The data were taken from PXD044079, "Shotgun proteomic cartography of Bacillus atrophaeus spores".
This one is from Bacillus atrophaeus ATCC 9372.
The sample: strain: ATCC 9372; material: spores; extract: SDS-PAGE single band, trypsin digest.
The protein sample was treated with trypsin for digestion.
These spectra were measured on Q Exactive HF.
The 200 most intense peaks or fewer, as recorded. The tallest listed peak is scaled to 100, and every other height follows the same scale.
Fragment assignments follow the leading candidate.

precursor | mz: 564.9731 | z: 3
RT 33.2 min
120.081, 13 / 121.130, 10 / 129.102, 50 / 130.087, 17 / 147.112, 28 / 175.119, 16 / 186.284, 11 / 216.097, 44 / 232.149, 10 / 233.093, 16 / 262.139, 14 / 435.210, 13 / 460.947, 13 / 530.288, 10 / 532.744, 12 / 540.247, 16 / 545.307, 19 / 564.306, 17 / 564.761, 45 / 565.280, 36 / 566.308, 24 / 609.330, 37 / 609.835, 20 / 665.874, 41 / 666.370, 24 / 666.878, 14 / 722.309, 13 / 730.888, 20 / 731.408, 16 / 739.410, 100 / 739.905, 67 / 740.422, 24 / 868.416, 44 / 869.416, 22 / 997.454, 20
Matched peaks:
120.081	imm. F
175.119	y1
216.097	b2
545.307	y9 2+
609.330	y10 2+
609.835	y10 2+ M+1
665.874	y11 2+
666.370	y11 2+ M+1
730.888	y12-NH3 2+
739.410	y12 2+
739.905	y12 2+ M+1
Sequences that fit:
- SQFLQNGHHILSRR (0.90)
Modifications: none | Molecular formula: C73H117N27O20 | Intensity explained: 45% | Cleavages seen: 5 of 13 | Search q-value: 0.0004 | From protein: Leucine dehydrogenase (BATR1942_10345, A0ABM5LYN3) | Location: 351-364 | Taxon: Bacillus atrophaeus